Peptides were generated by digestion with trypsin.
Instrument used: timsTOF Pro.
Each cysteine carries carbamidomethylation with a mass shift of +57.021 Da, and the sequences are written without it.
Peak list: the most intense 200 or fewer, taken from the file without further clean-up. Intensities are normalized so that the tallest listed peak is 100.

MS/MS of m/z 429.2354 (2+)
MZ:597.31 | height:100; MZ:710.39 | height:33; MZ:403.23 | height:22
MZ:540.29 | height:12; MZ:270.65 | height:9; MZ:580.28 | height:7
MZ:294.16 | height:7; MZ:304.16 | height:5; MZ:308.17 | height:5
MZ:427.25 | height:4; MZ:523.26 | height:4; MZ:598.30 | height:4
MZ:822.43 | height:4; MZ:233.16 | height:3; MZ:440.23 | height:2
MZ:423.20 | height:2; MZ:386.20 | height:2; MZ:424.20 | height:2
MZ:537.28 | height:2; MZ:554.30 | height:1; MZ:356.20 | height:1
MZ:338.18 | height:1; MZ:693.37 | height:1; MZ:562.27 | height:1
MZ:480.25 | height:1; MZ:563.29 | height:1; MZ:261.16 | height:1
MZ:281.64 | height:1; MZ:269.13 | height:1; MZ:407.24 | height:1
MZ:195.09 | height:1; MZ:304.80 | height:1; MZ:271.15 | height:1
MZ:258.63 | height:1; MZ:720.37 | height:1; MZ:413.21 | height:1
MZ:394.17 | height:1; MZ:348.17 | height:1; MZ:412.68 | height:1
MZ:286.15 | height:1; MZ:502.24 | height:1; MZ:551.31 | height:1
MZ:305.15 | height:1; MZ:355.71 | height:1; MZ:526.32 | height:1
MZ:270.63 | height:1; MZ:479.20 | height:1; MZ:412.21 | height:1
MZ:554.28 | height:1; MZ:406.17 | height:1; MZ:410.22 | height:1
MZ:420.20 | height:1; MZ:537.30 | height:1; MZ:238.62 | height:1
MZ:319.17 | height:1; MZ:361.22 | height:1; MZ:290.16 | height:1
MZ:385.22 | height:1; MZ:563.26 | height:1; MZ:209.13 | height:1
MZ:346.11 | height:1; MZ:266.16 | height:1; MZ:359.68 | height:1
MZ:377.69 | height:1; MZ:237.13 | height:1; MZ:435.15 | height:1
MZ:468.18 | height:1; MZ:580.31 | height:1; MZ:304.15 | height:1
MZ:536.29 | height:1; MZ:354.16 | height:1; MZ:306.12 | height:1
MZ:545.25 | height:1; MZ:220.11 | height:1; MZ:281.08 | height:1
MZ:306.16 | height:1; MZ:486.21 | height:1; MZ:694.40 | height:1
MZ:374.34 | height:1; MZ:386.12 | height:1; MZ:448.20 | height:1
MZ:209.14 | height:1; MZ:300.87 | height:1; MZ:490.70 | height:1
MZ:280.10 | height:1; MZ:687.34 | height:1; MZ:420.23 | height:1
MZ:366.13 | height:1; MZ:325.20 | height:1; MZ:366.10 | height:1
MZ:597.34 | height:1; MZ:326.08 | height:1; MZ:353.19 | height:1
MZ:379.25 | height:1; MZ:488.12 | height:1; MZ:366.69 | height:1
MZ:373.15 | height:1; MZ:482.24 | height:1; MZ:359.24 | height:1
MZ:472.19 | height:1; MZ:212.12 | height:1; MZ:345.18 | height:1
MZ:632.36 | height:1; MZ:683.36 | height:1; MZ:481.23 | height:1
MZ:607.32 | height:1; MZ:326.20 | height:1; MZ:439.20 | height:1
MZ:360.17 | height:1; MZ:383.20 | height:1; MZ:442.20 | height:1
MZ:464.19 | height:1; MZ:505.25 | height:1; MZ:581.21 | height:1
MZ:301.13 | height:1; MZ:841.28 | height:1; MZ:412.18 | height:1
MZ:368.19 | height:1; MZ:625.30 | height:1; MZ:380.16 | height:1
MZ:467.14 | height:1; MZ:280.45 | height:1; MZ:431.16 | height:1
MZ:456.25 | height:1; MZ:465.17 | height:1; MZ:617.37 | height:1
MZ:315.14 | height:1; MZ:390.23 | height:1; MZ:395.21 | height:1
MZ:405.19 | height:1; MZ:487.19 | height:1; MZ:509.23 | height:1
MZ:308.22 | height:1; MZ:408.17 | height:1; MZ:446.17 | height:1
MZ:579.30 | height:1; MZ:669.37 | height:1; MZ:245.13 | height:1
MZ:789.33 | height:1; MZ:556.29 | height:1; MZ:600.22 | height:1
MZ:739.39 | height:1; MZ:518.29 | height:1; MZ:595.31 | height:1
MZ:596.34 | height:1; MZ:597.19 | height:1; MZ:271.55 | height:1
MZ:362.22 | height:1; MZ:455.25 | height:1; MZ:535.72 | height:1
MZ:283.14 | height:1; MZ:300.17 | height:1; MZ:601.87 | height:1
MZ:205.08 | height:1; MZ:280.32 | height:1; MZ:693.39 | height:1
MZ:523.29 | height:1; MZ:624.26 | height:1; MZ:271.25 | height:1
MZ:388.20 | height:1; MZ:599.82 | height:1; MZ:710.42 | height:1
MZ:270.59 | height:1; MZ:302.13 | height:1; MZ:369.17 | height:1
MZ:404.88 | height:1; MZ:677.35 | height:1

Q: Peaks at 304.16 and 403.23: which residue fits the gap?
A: Between the peaks lies a gap of 99.07, matching valine (V), for which the residue mass is 99.07.

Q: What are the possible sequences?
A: FLGHVER
Match probability: 99%
Alternative assignments: -

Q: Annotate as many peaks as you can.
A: internal-GH = 195.09; a2 = 233.16; internal-HV = 237.13; b2 = 261.16; y4++ = 270.65; y2-H2O = 286.15; internal-GHV = 294.16; y2 = 304.16; internal-LGH = 308.17; y3-H2O = 385.22; y3-NH3 = 386.20; y3 = 403.23; internal-LGHV = 407.24; prec-H2O++ = 420.23; internal-GHVE = 423.20; y4-NH3 = 523.26; a5 = 526.32; y4 = 540.29; b5 = 554.30; y5-H2O = 579.30; y5-NH3 = 580.28; y5 = 597.31; b6 = 683.36; y6-NH3 = 693.37; y6 = 710.39